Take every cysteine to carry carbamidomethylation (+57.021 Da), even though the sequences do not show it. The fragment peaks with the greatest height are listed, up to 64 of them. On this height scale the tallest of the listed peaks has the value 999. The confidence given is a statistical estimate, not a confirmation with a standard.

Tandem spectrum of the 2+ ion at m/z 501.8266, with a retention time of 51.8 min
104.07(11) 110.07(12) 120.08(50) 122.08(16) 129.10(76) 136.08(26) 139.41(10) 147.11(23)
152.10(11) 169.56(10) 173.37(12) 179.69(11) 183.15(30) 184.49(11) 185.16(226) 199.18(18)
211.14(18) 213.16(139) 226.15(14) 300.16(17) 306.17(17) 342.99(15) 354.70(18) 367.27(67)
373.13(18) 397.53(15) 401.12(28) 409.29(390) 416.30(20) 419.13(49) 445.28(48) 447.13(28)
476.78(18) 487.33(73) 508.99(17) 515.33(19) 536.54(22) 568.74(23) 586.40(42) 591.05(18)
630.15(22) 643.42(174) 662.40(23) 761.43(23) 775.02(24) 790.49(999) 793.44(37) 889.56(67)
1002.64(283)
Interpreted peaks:
- immonium F, 120.08
- y(1)-H2O, 129.10
- y(1), 147.11
- a(2), 185.16
- b(2), 213.16
- y(3), 416.30
- y(8)^2, 445.28
- y(4), 487.33
- y(5), 586.40
- y(6), 643.42
- y(7), 790.49
- y(8), 889.56
- precursor, 1002.64
Proposed peptides:
- IVFGVALRK (99%)
Modifications: none
Explained intensity: 66%
Cleavages seen: 7 of 8
Protein match: Neutral amino acid transporter B(0) (SLC1A5, Q15758)
Order taken from the database: L7-R8

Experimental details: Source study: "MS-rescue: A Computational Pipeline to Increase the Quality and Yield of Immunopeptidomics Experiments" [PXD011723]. organism=Homo sapiens. Protease treatment was omitted before the peptides were measured. What were the spectra measured on? Orbitrap Fusion Lumos.